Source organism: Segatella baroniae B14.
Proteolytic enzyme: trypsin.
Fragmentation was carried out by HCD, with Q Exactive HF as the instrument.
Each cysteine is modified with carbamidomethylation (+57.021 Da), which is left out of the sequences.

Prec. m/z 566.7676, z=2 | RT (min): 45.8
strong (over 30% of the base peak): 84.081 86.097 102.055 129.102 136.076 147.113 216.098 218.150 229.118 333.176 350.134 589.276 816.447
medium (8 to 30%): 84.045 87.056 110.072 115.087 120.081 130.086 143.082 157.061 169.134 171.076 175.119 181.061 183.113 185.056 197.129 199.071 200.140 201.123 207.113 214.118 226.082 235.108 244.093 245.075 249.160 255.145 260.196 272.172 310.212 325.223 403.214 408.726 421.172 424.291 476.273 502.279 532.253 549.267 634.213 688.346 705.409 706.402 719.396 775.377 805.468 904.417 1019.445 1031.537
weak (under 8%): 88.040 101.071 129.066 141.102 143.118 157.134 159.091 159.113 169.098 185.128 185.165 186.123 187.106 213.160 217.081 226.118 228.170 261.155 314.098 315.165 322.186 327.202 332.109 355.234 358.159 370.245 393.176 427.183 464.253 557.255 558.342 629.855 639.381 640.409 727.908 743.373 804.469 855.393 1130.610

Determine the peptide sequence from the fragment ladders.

Since the precursor at m/z 566.7676 has charge 2+, its neutral mass is 1131.521 Da.

The y ladder begins at 19.018 (water plus a proton) and is read from the C-terminus:
y1 175.119: +156.101 = R
y2 272.172: +97.053 = P
y3 403.214: +131.042 = M
y4 532.253: +129.039 = E
y5 589.276: +57.023 = G
y6 688.346: +99.070 = V
y7 775.377: +87.031 = S
y8 904.417: +129.040 = E
y9 1019.445: +115.028 = D
From the final y ion to the full peptide (MH+): 113.08 = L/I

From a start of one proton (1.007), the b ions read from the N-terminal end:
b2 229.118: +228.111 = possibly D + L/I, or E + V, or M + P
b3 358.159: +129.041 = E

Sequence matched: LDESVGEMPR (theoretical mass 1131.523 Da). These steps cannot tell L from I.

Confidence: confident, 99%
Fragment matches: 84.05 -> imm(E-H2O), 86.10 -> imm(L/I), 88.04 -> imm(D), 102.06 -> imm(E), 175.12 -> y1, 201.12 -> a2, 229.12 -> b2, 255.15 -> y2-NH3, 272.17 -> y2, 314.10 -> int DES-H2O, 332.11 -> int DES, 358.16 -> b3, 403.21 -> y3, 427.18 -> b4-H2O, 532.25 -> y4, 589.28 -> y5, 688.35 -> y6, 775.38 -> y7, 904.42 -> y8, 1019.45 -> y9